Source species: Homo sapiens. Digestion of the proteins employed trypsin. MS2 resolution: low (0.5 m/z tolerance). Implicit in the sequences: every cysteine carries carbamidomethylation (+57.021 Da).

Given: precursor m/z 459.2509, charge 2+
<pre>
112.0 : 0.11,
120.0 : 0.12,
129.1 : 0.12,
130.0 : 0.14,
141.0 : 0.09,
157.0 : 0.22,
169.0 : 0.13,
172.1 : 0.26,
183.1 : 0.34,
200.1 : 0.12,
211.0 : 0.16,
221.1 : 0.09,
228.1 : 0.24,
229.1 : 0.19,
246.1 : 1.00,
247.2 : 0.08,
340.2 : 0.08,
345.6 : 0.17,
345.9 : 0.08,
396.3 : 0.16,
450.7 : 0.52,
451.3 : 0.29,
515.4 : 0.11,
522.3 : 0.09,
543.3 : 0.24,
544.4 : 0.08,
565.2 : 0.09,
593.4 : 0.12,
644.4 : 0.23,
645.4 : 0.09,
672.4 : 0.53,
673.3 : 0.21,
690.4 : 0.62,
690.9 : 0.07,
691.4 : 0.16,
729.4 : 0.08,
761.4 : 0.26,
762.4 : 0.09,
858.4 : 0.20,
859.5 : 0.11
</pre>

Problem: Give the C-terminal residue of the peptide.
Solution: Arginine, i.e. R.

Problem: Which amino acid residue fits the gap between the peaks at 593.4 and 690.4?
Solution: The interval measures 97.0 and matches proline (P), residue mass 97.1.

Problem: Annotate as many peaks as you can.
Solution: [(120.0, "immonium F"), (129.1, "a1+"), (172.1, "y1-NH3+"), (200.1, "a2+"), (211.0, "b2-NH3+"), (228.1, "b2+"), (246.1, "y2+"), (345.9, "y6++"), (396.3, "b4+"), (450.7, "precursor-H2O++"), (522.3, "y4+"), (543.3, "b5+"), (544.4, "b5+ M+1"), (593.4, "y5+"), (644.4, "a6+"), (672.4, "b6+"), (673.3, "b6+ M+1"), (690.4, "y6+"), (729.4, "b7+"), (761.4, "y7+"), (762.4, "y7+ M+1")]

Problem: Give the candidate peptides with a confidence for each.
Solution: RAPAFEGR[Methyl] (90%)

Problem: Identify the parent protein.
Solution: Polymeric immunoglobulin receptor (PIGR, P01833), residues 289 to 296.

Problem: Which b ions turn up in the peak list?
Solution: b2, b4, b5, b6 and b7.

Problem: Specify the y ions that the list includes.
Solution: y2, y4, y5, y6 and y7.